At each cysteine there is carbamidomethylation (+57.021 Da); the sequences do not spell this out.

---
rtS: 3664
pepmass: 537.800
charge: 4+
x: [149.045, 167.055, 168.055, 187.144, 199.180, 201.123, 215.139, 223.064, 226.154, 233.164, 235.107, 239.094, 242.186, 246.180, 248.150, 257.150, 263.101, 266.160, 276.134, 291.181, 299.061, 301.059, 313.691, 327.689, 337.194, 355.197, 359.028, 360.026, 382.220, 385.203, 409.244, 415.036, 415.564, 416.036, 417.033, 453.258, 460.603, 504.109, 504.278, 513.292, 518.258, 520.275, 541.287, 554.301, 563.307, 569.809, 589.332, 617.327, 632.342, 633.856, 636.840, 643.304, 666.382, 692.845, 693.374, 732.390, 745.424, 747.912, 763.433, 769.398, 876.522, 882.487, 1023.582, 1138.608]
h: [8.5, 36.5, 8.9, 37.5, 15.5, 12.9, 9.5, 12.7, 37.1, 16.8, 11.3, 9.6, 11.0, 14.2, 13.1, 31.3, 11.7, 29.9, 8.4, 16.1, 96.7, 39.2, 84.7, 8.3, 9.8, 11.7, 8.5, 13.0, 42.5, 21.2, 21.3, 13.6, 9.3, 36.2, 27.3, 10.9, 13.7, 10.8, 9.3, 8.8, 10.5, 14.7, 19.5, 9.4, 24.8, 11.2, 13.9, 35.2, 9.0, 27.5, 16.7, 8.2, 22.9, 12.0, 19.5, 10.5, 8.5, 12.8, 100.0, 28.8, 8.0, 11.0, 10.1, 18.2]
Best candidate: HKAGFLDLKDFLPKEYVK, probability 99%
Mods: none
Molecular formula: C103H158N24O26
Calculated monoisotopic mass: 2147.1779 Da
Cleavages seen: 13 of 17
Source protein: Talin-1 (TLN1, Q9Y490)
Residues: 255-272
Marked peaks:
mz,ion
763.433,y6
382.220,y6 2+
226.154,int(PK)
617.327,int(PKEYV)
266.160,b2
769.398,b7
633.856,y10 2+
563.307,b10 2+
666.382,y5
409.244,y3
385.203,b7 2+
541.287,b5
693.374,b12 2+
1138.608,y9
636.840,b11 2+
520.275,y4-H2O
246.180,y2
460.603,y11 3+
248.150,b2-H2O
747.912,y12 2+
263.101,int(DF)
355.197,int(PKE)
235.107,int(DF-CO)
569.809,y9 2+
882.487,b8
242.186,int(LK)
518.258,int(PKEY)
1023.582,y8
337.194,b3
554.301,b10-H2O 2+
504.278,int(LKDF)
513.292,a5
745.424,y6-H2O
276.134,int(AGF)
327.689,b6 2+
876.522,y7

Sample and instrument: Species sampled: Homo sapiens. Sample conditions: clinical group: rheumatoid arthritis; material: CD8+ T cells; method: LC-MS/MS Q Exactive. enzyme=trypsin. Fragmentation = HCD.